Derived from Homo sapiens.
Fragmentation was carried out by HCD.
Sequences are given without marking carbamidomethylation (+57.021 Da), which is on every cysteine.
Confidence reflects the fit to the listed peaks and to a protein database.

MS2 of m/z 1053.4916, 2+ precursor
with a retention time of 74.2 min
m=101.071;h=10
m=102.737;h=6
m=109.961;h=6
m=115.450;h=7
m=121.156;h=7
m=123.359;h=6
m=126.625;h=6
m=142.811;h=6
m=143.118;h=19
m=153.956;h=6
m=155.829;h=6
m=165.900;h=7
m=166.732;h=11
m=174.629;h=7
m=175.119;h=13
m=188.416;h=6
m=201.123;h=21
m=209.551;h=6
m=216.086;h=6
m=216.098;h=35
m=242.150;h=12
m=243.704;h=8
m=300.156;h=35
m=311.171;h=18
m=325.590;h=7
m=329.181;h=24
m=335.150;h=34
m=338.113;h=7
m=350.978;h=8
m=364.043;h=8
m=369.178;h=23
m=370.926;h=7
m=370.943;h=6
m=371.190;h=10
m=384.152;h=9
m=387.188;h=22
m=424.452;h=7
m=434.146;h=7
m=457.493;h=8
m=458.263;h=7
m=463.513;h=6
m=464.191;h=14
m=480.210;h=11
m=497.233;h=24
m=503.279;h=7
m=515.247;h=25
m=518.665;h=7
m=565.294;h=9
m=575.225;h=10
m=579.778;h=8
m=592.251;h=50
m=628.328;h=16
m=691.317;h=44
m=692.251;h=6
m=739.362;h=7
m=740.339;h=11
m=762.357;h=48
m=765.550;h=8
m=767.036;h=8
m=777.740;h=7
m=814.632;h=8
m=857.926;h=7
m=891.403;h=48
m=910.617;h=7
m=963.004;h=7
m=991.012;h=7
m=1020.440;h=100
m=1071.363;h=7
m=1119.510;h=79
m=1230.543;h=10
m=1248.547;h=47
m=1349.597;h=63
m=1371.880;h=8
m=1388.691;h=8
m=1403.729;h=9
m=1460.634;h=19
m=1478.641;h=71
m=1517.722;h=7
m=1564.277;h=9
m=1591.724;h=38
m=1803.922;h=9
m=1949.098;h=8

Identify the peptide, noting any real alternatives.
ADLSQLQ(+0.98)TEVEEAVQECR
How sure: near certain, 99%
Competing matches: none found

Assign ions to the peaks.
175.12: y1, 335.15: y2, 464.19: y3, 592.25: y4, 691.32: y5, 762.36: y6, 891.40: y7, 1020.44: y8, 1119.51: y9, 1248.55: y10, 1349.60: y11, 1478.64: y12, 1591.72: y13, 300.16: b3, 387.19: b4, 515.25: b5, 628.33: b6, 575.23: y4-17, 1230.54: y10-18, 1460.63: y12-18, 369.18: b4-18, 497.23: b5-18, 739.36: b7-18, 740.34: b7-17, 201.12: int(LS), 216.10: int(SQ), 242.15: int(QL), 311.17: int(LSQ-18), 329.18: int(LSQ), 371.19: int(QLQ(+0.98)), 101.07: Q immonium

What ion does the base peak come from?
Peak at m/z 1020.440, assigned y8: the last 8 residues (EEAVQECR), charge 1+.

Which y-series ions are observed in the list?
y1, y2, y3, y4, y5, y6, y7, y8, y9, y10, y11, y12 and y13.

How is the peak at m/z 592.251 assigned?
At m/z 592.251 the ion is y4, which denotes the last 4 residues (QECR), charge 1+.

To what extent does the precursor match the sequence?
The calculated value is m/z 1053.4864, and the resulting error is +4.9 ppm.